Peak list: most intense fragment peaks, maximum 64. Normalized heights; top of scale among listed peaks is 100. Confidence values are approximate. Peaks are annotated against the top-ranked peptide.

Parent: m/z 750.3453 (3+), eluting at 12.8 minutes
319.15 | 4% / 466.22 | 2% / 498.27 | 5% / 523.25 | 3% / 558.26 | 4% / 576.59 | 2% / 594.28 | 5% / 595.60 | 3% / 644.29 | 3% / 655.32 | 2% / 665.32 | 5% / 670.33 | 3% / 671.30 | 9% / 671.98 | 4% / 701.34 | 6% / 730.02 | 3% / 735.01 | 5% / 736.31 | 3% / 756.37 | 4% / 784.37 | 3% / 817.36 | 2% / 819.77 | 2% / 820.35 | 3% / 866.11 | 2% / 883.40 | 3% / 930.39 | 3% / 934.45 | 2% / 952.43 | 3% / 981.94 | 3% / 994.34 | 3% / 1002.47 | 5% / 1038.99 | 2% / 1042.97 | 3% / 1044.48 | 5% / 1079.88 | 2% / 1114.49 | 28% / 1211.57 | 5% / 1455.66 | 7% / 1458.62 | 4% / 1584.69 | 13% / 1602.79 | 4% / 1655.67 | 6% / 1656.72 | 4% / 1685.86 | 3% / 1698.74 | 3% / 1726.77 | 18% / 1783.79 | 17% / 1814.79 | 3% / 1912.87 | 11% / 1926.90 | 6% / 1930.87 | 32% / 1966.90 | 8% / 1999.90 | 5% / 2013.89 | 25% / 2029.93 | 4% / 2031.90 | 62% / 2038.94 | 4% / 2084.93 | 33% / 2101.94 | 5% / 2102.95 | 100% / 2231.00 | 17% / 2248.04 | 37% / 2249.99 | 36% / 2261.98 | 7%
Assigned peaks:
m/z 319.15: y3
m/z 466.22: y4
m/z 523.25: y5
m/z 594.28: y6
m/z 665.32: y7
m/z 498.27: b5
m/z 670.33: b7
m/z 1211.57: b12
m/z 1455.66: b14
m/z 1584.69: b15
m/z 1726.77: b17
m/z 1783.79: b18
m/z 1930.87: b19
m/z 2031.90: b20
m/z 2102.95: b21
m/z 952.43: y19-H2O^2+
m/z 883.40: b18-H2O^2+
m/z 1912.87: b19-H2O
m/z 2013.89: b20-H2O
m/z 2038.94: b21-CH4SO
m/z 2084.93: b21-H2O
m/z 1042.97: b21-H2O^2+
Proposed sequence: RGNVAGDSKNDPPM[Oxidation]EAAGFTAQ, firm
PTMs: oxidation on M14 | Chemical formula: C92H145N29O35S | Monoisotopic mass: 2248.0179 Da | Explained intensity: 58% | Bonds covered: 11 of 21 | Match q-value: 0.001 | Source protein: Elongation factor 1-alpha 1 (Eef1a1, P62630) | Location: 322-343 | Neutral mass: 2248.014 Da | Order not shown by the fragments: R1-A5, G6-D7, S8-P12, P13-M14

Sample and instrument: Sample from Rattus norvegicus. Experimental condition: material: striatal slice releasate; extract: C18 microbead capture. Note that the peptides were measured with no protease digestion. MS/MS acquired on timsTOF Pro 2.